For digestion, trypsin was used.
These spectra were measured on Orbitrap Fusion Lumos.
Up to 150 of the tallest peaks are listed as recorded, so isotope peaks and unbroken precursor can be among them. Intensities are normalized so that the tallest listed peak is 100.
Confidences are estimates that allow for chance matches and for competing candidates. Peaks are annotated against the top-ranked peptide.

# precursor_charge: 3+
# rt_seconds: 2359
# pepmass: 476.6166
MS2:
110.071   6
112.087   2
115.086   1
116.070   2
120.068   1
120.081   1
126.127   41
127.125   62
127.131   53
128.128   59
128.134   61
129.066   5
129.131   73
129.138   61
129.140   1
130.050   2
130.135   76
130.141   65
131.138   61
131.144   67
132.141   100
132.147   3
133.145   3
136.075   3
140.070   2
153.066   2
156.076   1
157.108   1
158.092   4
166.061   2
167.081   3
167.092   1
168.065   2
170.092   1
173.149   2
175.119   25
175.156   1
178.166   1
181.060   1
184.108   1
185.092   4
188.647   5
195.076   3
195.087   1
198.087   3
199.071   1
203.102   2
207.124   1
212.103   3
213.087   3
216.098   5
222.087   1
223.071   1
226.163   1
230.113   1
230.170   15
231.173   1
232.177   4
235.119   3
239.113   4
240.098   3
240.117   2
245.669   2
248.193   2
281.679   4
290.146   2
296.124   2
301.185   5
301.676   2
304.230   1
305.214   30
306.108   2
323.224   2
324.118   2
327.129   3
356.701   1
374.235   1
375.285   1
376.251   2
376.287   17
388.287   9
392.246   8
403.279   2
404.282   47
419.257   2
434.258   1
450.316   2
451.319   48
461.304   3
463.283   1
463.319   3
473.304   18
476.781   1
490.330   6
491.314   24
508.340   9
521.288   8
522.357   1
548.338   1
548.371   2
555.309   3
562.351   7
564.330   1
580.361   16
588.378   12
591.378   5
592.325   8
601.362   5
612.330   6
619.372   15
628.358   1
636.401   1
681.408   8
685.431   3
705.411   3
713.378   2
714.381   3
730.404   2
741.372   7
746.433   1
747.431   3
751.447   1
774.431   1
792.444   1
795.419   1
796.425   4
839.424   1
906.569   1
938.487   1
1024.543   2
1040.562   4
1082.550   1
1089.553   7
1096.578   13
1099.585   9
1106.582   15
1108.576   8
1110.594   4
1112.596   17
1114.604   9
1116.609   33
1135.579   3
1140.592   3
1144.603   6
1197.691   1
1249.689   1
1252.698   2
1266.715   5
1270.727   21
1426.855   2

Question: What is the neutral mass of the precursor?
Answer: A neutral mass of 1426.828 Da follows from (m/z − 1.00728) × 3.

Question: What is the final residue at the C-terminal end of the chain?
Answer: Lysine (K)

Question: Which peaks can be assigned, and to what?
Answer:
y1+ +K[+304.2071]	451.319
y1++	226.163
y2+ +E	580.361
y3+ +T	681.408
b1+ +[+304.2071]-V	404.282
b2+ +S	491.314
b3+ +Q	619.372
b4+ +Q	747.431
y2-H2O+	562.351
y2-H2O++	281.679
y4-NH3+	792.444
b2-H2O+	473.304
b3-H2O+	601.362
b4-NH3+	730.404
a1+	376.287
a2+	463.319
a3+	591.378
whole tag	305.214
tag reporter	126.127
tag reporter	127.125
tag reporter	127.131
tag reporter	128.128
tag reporter	128.134
tag reporter	129.131
tag reporter	129.138
tag reporter	129.140
tag reporter	130.135
tag reporter	130.141
tag reporter	131.138
tag reporter	131.144
tag reporter	132.141
tag reporter	132.147
tag reporter	133.145

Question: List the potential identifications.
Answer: [+304.2071]-VSQQTEK[+304.2071]
Certainty: 98%